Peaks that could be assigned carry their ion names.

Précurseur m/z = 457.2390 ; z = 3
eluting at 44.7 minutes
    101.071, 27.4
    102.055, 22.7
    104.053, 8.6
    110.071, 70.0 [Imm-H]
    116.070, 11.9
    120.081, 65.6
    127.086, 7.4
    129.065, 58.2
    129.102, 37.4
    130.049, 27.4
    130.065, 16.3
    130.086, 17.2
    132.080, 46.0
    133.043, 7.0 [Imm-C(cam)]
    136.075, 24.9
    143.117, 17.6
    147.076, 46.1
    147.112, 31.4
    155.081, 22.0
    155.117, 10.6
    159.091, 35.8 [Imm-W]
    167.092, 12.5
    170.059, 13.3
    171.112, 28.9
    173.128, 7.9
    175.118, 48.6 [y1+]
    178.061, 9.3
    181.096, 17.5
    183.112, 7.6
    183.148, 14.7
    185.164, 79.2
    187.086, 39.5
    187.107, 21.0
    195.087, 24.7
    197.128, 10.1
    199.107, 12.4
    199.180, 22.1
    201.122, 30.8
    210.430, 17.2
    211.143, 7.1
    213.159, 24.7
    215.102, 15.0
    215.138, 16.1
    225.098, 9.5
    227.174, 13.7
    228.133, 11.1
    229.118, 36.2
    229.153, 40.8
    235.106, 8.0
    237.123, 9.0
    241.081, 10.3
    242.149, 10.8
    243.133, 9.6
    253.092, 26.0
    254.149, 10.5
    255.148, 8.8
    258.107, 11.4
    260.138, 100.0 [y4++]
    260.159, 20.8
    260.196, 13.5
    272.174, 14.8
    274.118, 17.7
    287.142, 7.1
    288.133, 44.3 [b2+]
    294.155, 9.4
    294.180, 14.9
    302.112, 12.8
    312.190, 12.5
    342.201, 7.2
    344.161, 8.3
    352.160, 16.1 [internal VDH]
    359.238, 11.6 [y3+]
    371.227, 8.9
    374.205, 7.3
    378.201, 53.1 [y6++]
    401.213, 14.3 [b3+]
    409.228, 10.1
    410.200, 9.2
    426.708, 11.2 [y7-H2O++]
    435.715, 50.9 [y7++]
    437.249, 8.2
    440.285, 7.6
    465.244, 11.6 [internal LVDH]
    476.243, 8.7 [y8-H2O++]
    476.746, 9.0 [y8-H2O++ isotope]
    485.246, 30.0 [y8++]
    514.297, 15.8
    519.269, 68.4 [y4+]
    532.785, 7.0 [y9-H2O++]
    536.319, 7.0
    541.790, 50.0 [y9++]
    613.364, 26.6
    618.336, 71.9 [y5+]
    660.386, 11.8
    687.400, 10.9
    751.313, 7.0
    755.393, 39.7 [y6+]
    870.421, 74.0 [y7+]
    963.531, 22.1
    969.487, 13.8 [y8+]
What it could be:
1. TWLVDHVC[+57.0215]AIR | 99%
Formula: C61H96N18O16S
Calculated mass: 1368.6972 Da
Backbone bonds with an ion: 8 of 10
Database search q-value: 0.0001
Precursor neutral mass: 1368.695 Da
Residues whose order the peaks leave open: T1-W2, A9-I10

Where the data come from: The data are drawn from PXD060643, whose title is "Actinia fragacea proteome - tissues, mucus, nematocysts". Sample species: Actinia fragacea. Recorded for this sample: extract: SDT buffer protein extract, trypsin digest. The proteins underwent trypsin digestion. Spectra were acquired by HCD fragmentation; the instrument was Q Exactive HF.